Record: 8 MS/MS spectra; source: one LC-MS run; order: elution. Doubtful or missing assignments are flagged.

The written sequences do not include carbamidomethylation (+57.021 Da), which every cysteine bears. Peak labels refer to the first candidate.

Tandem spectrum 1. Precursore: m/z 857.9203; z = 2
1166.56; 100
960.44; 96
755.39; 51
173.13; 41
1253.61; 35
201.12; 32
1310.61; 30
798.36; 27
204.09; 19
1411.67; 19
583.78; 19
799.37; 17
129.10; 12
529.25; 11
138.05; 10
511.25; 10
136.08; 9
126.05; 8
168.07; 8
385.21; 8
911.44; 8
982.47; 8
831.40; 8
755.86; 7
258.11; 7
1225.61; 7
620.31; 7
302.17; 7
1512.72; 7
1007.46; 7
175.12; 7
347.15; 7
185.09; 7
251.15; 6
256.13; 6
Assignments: {"173.13": "a2", "175.12": "y1", "185.09": "int SP", "201.12": "b2", "256.13": "int PSA", "302.17": "b3", "347.15": "int TTGS", "385.21": "b4-H2O", "529.25": "b6-H2O", "583.78": "y10^2", "798.36": "y6", "911.44": "y7", "982.47": "y8", "1166.56": "y10", "1253.61": "y11", "1310.61": "y12", "1411.67": "y13", "1512.72": "y14"}
Shortlist: {"TVTTGSPSAINTTFCR isolated at M+2": "99%"}
Matched intensity: 57%; Protein match: MARVEL domain-containing protein (100677986, A0A7M7QYB1); Precursor neutral mass: 1713.826 Da (M+2 peak)

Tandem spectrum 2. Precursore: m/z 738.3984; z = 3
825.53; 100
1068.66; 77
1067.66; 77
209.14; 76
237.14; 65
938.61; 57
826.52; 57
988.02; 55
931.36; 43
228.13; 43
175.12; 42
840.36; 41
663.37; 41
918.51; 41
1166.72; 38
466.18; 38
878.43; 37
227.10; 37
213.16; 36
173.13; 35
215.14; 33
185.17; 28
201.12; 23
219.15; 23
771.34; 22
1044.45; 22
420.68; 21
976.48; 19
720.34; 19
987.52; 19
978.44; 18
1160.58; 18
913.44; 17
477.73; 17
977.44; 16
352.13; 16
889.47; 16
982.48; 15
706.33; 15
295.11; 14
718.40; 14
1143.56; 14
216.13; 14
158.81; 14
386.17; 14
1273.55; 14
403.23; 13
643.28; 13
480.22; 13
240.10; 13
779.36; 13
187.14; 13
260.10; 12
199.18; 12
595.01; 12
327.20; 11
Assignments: {"187.14": "y3^2", "209.14": "a2", "228.13": "int VAG", "237.14": "b2", "386.17": "b7^2", "466.18": "b8^2", "480.22": "b5", "643.28": "b6", "771.34": "b7", "825.53": "y8", "931.36": "b8", "938.61": "y9", "987.52": "y18^2", "988.02": "y18^2 isotope", "1044.45": "b9", "1067.66": "y10", "1068.66": "y10 isotope", "1166.72": "y11"}
Shortlist: {"HVAGDYQCLVEIGAARPLIK isolated at M+3": "99%"}
Matched intensity: 48%; Protein match: Ig-like domain-containing protein (A0A7M7GIZ4); Precursor neutral mass: 2212.173 Da (M+3 peak)

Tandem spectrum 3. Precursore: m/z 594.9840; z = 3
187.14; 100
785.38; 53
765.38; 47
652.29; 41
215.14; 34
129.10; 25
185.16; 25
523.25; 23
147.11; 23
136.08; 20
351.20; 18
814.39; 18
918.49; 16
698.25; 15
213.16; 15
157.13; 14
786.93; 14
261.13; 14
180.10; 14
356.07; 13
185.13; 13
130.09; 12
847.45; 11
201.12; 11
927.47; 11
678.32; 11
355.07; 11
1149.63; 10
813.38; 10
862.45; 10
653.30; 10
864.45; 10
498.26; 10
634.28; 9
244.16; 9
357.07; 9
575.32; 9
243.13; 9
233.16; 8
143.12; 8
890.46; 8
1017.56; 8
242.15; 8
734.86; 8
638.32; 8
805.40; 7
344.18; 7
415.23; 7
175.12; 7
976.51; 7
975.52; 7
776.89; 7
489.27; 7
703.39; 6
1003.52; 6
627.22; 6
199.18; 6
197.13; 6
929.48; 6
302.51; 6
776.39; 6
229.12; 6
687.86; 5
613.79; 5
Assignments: {"129.10": "y1-H2O", "130.09": "y1-NH3", "147.11": "y1", "351.20": "y3", "415.23": "b7-H2O^2", "523.25": "y5", "634.28": "y6-H2O", "652.29": "y6", "765.38": "y7", "847.45": "b7", "864.45": "y8", "918.49": "b8", "1017.56": "b9"}
Shortlist: {"IKELFTDAVIEGDGFK isolated at M+1": "90%"}
Matched intensity: 28%; Protein match: Activator of Hsp90 ATPase AHSA1-like N-terminal domain-containing protein (100114424, A0A7M7LMP7); Precursor neutral mass: 1781.930 Da (M+1 peak)

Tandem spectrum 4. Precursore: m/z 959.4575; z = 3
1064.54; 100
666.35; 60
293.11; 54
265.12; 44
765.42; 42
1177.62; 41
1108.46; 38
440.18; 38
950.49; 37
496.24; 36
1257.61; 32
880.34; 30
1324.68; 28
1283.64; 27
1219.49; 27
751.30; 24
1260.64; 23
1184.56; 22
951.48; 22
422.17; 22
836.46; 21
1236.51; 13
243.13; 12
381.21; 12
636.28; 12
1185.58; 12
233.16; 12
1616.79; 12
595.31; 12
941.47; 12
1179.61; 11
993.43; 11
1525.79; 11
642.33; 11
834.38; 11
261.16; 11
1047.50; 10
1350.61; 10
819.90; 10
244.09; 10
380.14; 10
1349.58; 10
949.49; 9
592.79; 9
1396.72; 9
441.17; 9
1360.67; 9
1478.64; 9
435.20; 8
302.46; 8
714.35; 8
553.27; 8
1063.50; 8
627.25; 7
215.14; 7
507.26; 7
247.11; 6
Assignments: {"435.20": "y3", "592.79": "b10^2", "636.28": "y5", "642.33": "b11^2", "714.35": "b6", "751.30": "y6", "880.34": "y7", "941.47": "b16^2", "993.43": "y8", "1108.46": "y9", "1184.56": "b10", "1219.49": "y10-NH3", "1236.51": "y10", "1283.64": "b11", "1349.58": "y11", "1396.72": "b12", "1478.64": "y12", "1525.79": "b13"}
Shortlist: {"KVLDEELNENVLEIQDIEDSNCQK isolated at M+2": "90%"}
Matched intensity: 26%; Protein match: CFA20 domain-containing protein (A0A7M7LNP3); Precursor neutral mass: 2875.351 Da (M+2 peak)

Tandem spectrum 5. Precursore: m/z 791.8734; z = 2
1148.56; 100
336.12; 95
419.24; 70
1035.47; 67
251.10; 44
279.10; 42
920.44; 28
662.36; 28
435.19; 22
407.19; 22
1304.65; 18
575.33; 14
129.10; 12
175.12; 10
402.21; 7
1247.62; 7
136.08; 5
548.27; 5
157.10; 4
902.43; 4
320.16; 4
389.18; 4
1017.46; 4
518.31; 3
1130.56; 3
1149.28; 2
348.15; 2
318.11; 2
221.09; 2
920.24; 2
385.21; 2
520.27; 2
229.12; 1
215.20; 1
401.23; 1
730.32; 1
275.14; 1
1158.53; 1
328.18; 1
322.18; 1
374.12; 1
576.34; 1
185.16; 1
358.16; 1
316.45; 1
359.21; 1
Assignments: {"129.10": "int GV-CO", "136.08": "Y immonium", "157.10": "int GV", "175.12": "y1", "221.09": "int YG", "229.12": "int LD", "251.10": "a2", "279.10": "b2", "318.11": "b3-H2O", "320.16": "int YGV", "322.18": "y2", "328.18": "int VLD", "336.12": "b3", "374.12": "int DE(me)D", "385.21": "int GVLD", "401.23": "y3-H2O", "402.21": "y3-NH3", "407.19": "a4", "419.24": "y3", "435.19": "b4", "518.31": "y4", "520.27": "a5", "548.27": "b5", "575.33": "y5", "662.36": "y6", "902.43": "y8-H2O", "920.44": "y8", "1017.46": "y9-H2O", "1035.47": "y9", "1148.56": "y10", "1247.62": "y11", "1304.65": "y12"}
Shortlist: {"DYGVLDE(me)DSGVPFR": "45%", "DYGVLDED(me)SGVPFR": "40%"}
Too few site-determining ions to place the modification firmly.
Protein match: thioredoxin-dependent peroxiredoxin (100116729, A0A7M7LLE0); Precursor neutral mass: 1581.732 Da

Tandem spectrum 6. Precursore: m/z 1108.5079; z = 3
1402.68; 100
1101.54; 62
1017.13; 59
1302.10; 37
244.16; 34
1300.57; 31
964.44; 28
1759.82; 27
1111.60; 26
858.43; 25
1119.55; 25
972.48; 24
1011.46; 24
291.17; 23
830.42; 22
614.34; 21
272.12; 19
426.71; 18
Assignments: {"244.16": "y2", "858.43": "y8", "972.48": "y9", "1011.46": "y18^2", "1101.54": "y10-H2O", "1119.55": "y10", "1402.68": "y13"}
Shortlist: {"FEGTTNDVHIWNDM(ox)NEPSVFNGPEVTMPK isolated at M+2": "50%"}
Precursor neutral mass: 3322.502 Da (M+2 peak)

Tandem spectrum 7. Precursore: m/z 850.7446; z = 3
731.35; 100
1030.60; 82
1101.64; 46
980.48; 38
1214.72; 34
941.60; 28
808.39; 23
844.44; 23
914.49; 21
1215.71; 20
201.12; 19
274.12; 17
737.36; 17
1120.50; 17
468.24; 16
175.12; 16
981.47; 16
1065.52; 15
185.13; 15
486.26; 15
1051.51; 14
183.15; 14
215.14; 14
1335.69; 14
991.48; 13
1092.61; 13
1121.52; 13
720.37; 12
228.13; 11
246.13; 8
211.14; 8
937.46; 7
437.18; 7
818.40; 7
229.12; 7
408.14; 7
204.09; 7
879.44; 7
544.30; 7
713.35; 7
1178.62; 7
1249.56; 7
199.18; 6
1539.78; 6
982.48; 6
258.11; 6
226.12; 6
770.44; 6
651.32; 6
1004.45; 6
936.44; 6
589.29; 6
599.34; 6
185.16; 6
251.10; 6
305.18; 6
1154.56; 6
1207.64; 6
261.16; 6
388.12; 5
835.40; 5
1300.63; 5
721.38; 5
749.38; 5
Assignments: {"305.18": "y3", "713.35": "y7-H2O", "731.35": "y7", "844.44": "y8", "991.48": "y9", "1120.50": "y10", "1249.56": "y11"}
Shortlist: {"NSPLTNIVMSELEEM(ox)IPEEAGTK isolated at M+2": "70%", "NSPLTN(deam)IVMSELEEM(ox)IPEEAGTK isolated at M+1": "10%", "N(deam)SPLTNIVMSELEEM(ox)IPEEAGTK isolated at M+1": "5%"}
Either deamidation, or the instrument picked a heavier isotope.
Protein match: Eukaryotic translation initiation factor 3 subunit H (100120190, A0A7M7LLN4); Precursor neutral mass: 2549.212 Da (M+2 peak)

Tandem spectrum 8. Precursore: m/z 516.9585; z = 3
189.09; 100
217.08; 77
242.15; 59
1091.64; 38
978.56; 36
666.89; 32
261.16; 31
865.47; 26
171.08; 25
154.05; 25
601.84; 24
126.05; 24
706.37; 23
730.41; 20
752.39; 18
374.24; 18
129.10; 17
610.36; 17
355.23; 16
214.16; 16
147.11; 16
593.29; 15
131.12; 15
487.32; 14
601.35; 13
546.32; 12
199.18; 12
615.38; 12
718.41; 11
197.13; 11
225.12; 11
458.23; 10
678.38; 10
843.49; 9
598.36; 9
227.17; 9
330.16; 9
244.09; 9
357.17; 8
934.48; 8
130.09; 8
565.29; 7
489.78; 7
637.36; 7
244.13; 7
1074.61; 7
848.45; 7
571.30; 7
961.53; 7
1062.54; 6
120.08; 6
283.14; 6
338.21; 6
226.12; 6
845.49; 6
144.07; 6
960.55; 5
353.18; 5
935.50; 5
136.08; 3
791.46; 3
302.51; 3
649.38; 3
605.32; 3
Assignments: {"129.10": "y1-H2O", "130.09": "y1-NH3", "147.11": "y1", "189.09": "a2", "199.18": "int IL-CO", "214.16": "int IQ-CO", "217.08": "b2", "227.17": "int IL", "242.15": "int IQ", "244.13": "y2-NH3", "261.16": "y2", "330.16": "b3", "355.23": "int IQI", "374.24": "y3", "458.23": "b4", "487.32": "y4", "489.78": "y8^2", "546.32": "y9^2", "571.30": "b5", "598.36": "y5-NH3", "601.35": "y10-H2O^2", "601.84": "y10-NH3^2", "610.36": "y10^2", "615.38": "y5", "666.89": "y11^2", "752.39": "y6", "848.45": "y7-NH3", "865.47": "y7", "934.48": "b8", "960.55": "y8-H2O", "961.53": "y8-NH3", "978.56": "y8", "1062.54": "b9", "1074.61": "y9-NH3", "1091.64": "y9"}
Shortlist: {"SEIQILIDQLLNK, carrying a sodium ion in place of a proton (+21.982 Da) at an undetermined site": "90%"}
Precursor neutral mass: 1547.854 Da

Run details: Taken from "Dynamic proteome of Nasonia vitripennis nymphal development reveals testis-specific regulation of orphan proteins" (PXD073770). The analysed material came from Nasonia vitripennis. The protein sample was treated with trypsin for digestion. Instrument for these spectra: Q Exactive HF.